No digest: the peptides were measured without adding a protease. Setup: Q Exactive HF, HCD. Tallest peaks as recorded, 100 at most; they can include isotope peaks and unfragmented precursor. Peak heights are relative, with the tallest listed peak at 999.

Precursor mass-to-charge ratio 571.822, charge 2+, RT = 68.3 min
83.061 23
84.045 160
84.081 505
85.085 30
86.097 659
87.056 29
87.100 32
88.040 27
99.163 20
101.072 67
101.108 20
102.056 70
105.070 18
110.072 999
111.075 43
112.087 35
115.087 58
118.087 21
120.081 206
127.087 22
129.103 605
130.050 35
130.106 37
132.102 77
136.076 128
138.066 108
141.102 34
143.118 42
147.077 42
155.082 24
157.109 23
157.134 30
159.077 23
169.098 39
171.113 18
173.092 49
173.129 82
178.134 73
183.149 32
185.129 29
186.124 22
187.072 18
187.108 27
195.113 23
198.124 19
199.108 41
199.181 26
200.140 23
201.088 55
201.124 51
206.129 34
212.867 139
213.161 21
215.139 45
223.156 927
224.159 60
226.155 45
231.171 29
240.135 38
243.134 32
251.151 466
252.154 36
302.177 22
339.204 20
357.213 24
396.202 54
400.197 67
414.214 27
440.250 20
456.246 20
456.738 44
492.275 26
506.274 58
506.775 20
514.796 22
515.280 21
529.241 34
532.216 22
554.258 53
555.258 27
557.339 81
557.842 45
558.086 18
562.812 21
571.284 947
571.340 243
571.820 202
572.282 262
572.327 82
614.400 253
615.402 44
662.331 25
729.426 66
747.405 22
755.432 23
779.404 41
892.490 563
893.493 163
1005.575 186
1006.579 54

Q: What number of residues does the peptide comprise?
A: It has 9 residues.

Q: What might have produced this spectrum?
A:
1) HIYDNRIVL (confidence 99%)

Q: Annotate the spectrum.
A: [(86.10, "L/I immonium"), (87.06, "N immonium"), (87.10, "L/I immonium M+1"), (88.04, "D immonium"), (110.07, "H immonium"), (111.08, "H immonium M+1"), (112.09, "R-NH3 immonium"), (132.10, "y1"), (136.08, "Y immonium"), (213.16, "y2-H2O"), (223.16, "a2"), (224.16, "a2 M+1"), (231.17, "y2"), (251.15, "b2"), (252.15, "b2 M+1"), (396.20, "b3-H2O"), (400.20, "b6 2+"), (414.21, "b3"), (456.74, "b7 2+"), (506.27, "b8 2+"), (506.78, "b8 2+ M+1"), (529.24, "b4"), (562.81, "prec-H2O 2+"), (571.82, "prec 2+"), (572.33, "prec 2+ M+1"), (614.40, "y5"), (615.40, "y5 M+1"), (729.43, "y6"), (892.49, "y7"), (893.49, "y7 M+1"), (1005.58, "y8"), (1006.58, "y8 M+1")]

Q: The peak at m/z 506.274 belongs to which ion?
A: That peak, m/z 506.274, is b8 2+: the first 8 residues (HIYDNRIV), charge 2+.